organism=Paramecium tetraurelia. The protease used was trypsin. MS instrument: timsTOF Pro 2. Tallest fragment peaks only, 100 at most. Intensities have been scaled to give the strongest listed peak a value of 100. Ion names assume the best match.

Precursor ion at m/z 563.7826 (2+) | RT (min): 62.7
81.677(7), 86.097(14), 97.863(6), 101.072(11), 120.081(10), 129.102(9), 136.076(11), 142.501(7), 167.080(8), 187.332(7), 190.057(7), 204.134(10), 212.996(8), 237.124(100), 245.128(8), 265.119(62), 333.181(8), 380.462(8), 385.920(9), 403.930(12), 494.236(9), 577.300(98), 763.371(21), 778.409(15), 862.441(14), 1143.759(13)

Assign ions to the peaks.
imm F (120.081); y1-H2O (129.102); imm Y (136.076); y2 (204.134); a2 (237.124); internal-PF (245.128); b2 (265.119); y3 (333.181); y5 (577.300); y6 (763.371); y7 (862.441)

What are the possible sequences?
TYVWPFEGK
Est. probability: 99%

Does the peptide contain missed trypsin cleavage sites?
Missed sites: 0.

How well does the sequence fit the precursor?
The calculated m/z is 563.7820, so the error is +1.0 ppm.

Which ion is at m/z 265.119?
m/z 265.119: b2, the first 2 residues (TY), charge 1+.